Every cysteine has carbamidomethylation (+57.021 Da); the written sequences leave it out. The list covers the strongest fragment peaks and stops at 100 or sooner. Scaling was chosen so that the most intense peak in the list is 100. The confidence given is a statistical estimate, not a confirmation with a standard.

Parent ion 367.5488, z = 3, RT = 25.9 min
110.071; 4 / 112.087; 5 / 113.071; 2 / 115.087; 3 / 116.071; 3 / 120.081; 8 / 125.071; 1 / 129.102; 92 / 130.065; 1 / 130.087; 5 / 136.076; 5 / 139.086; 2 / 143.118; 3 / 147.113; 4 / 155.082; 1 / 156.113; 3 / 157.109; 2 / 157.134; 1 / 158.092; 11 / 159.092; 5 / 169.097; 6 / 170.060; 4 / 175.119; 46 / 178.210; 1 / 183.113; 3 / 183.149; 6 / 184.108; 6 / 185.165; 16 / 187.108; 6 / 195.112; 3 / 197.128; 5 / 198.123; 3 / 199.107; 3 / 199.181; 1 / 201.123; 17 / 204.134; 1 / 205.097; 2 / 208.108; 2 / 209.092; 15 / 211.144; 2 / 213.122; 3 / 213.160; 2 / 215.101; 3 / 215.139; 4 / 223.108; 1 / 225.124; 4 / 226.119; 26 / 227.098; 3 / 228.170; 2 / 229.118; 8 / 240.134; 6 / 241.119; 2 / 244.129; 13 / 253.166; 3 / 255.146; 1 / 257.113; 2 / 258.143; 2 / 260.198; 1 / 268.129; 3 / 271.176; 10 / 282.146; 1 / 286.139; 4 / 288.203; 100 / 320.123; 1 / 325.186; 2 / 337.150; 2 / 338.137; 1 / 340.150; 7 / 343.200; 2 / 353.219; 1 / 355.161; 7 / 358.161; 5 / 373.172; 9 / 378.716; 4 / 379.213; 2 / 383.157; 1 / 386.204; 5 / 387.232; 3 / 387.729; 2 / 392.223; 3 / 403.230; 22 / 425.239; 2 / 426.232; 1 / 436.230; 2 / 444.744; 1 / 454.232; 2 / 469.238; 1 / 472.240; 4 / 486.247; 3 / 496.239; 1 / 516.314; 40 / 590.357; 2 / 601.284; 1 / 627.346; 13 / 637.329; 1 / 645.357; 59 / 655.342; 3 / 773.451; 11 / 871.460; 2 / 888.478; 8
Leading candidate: IVDKEIDIR
P(correct): 99%
Lower-ranked matches: none close
Mods: none; Chemical formula: C48H85N13O16; Calculated mass: 1099.6237 Da; Precursor error: +0.8 ppm; Intensity explained: 60%; Measured neutral mass: 1099.625 Da; Stretches of unproven order: I1-V2
Assigned peaks: 175.12 -> y1, 288.20 -> y2, 403.23 -> y3, 516.31 -> y4, 645.36 -> y5, 773.45 -> y6, 387.23 -> y6(2+), 888.48 -> y7, 444.74 -> y7(2+), 213.16 -> b2, 157.11 -> y1-18, 158.09 -> y1-17, 271.18 -> y2-17, 386.20 -> y3-17, 627.35 -> y5-18, 378.72 -> y6-17(2+), 871.46 -> y7-17, 436.23 -> y7-17(2+), 185.17 -> a2, 187.11 -> internal-VD-28, 201.12 -> internal-ID-28, 215.10 -> internal-VD, 229.12 -> internal-ID, 240.13 -> internal-KE-18, 244.13 -> internal-DK, 258.14 -> internal-KE, 340.15 -> internal-EID-18, 343.20 -> internal-VDK, 355.16 -> internal-DKE-18, 358.16 -> internal-EID, 373.17 -> internal-DKE, 472.24 -> internal-VDKE, 112.09 -> imm(R-17)

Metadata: The sample: run type: standard. Fragmentation was done with HCD. Source: synthetic peptides.